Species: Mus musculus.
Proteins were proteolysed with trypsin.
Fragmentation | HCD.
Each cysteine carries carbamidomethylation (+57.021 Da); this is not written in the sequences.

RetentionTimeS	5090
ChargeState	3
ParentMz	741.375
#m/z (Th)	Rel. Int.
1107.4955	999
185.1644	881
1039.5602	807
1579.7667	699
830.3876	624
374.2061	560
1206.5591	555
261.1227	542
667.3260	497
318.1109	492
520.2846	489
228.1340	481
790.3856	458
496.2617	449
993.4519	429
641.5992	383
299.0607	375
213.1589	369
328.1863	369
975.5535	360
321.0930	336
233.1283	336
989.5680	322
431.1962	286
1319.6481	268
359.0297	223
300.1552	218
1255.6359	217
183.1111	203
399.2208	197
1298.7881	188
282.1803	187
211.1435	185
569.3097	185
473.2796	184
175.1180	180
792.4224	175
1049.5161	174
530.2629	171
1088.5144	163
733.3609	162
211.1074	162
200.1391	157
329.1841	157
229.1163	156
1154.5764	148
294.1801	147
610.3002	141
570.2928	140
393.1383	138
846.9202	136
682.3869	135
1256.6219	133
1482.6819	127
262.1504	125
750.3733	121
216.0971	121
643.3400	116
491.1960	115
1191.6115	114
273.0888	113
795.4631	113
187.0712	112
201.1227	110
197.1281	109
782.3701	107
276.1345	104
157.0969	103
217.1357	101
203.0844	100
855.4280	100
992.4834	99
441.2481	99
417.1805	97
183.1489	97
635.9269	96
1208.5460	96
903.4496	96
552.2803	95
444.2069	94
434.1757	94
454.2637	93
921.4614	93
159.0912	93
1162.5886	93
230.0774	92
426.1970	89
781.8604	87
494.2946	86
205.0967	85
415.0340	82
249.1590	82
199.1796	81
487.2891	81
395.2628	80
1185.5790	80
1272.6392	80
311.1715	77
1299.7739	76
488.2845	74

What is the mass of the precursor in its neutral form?
M = (m/z − 1.00728) × 3 = 2221.103 Da.

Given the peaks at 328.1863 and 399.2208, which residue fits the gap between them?
A gap of 71.0345 fits alanine (A), residue mass 71.0371.

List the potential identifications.
VLDAMLPYLVNYYGNPHSR, confident, 99%

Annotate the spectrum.
  1107.4955 y9
  185.1644 a2
  1579.7667 y13
  830.3876 y7
  374.2061 LPY internal
  1206.5591 y10
  667.3260 y6
  318.1109 DAM internal
  790.3856 y13++
  496.2617 y4
  993.4519 y8
  213.1589 b2
  328.1863 b3
  431.1962 LDAM internal
  1319.6481 y11
  300.1552 LDA internal
  399.2208 b4
  175.1180 y1
  530.2629 b5
  610.3002 y5
  846.9202 y14++
  262.1504 y2
  643.3400 b6
  487.2891 LPYL internal
Probable co-eluting peptide: LNTDPM(+15.99)LLQFFK (2+, m/z 741.89): b2 228.1340, y2 294.1801, y3 441.2481, b4 444.2069, y4 569.3097, y5 682.3869, y8 1039.5602, y10 1255.6359